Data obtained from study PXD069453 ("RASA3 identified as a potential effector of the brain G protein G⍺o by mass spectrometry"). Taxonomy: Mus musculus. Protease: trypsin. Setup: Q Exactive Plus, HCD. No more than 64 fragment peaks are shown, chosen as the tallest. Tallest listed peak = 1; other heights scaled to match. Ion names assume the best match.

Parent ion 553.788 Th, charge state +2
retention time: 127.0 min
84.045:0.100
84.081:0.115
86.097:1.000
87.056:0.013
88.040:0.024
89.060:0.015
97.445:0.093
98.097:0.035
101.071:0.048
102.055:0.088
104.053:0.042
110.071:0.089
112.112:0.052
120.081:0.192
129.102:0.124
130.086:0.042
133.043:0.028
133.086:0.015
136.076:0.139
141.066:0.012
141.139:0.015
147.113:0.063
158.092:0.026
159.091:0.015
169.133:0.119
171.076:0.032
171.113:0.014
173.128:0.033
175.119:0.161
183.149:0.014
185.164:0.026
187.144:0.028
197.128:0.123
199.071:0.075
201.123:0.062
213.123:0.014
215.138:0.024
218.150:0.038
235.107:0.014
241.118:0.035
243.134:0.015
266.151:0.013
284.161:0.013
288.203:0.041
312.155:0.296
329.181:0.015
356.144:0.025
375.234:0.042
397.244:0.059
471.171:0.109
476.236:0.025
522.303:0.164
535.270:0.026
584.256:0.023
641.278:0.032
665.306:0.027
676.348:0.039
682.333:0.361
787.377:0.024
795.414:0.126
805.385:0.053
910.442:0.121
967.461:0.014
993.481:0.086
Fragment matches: 175.12 [y1], 288.20 [y2], 375.23 [y3], 522.30 [y4], 682.33 [y5], 795.41 [y6], 910.44 [y7], 967.46 [y8], 197.13 [b2], 312.16 [b3], 158.09 [y1-17], 665.31 [y5-17], 112.11 [a1], 169.13 [a2], 284.16 [a3], 173.13 [internal SL-28], 201.12 [internal SL], 235.11 [internal FS], 86.10 [Imm-L/I], 88.04 [Imm-D], 120.08 [Imm-F], 133.04 [Imm-C(cam)]
Peptide call: (+26.02)-LGDIC(+57.02)FSLR (prob. 0.80) or another sequence or form (prob. 0.20)